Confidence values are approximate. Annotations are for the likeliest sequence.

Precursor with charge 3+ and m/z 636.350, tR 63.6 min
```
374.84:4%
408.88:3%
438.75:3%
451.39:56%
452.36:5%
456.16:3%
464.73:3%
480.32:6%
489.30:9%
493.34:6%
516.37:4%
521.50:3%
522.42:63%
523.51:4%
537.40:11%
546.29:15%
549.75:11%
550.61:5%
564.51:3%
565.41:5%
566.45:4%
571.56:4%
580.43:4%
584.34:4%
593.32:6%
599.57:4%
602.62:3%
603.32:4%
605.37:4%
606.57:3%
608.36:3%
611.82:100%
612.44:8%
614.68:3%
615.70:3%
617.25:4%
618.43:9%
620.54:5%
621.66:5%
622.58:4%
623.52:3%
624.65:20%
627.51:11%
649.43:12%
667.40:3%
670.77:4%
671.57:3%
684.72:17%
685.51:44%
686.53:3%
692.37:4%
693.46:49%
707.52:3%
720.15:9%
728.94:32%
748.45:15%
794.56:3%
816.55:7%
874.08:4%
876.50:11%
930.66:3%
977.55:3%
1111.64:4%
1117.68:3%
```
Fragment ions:
- 451.39: y1 +K(+304.21)
- 522.42: y2 +A
- 685.51: y3 +Y
- 816.55: y4 +M
- 930.66: y5 +N
- 516.37: y6 2+ +T
- 580.43: y7 2+ +Q
- 649.43: b3 +(+304.21)-NMV
- 748.45: b4 +V
- 876.50: b5 +Q
- 977.55: b6 +T
- 489.30: b6 2+
- 546.29: b7 2+ +N
- 611.82: b8 2+ +M
- 693.46: b9 2+ +Y
- 728.94: b10 2+ +A
- 537.40: b7-H2O 2+
- 720.15: b10-H2O 2+
- 452.36: y1 iso1
- 523.51: y2 iso1
- 686.53: y3 iso1
Ranking: {"(+304.21)-NMVVQTNMYAK(+304.21)": 0.99}
Modifications: a TMTpro tag on the N-terminus and a TMTpro tag on K11
Formula: C71[13C]14H141N17[15N]4O23S2
Calculated mass: 1906.0302 Da
Explained intensity: 68%
Cleavages seen: 8 of 10
Organism: Homo sapiens
Order taken from the database: N1-V3

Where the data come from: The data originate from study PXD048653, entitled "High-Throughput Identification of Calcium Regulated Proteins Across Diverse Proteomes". Sample: Homo sapiens. Digestion: trypsin. The spectra come from Orbitrap Eclipse, and fragmentation was by CID. MS2 resolution: low (0.5 m/z tolerance).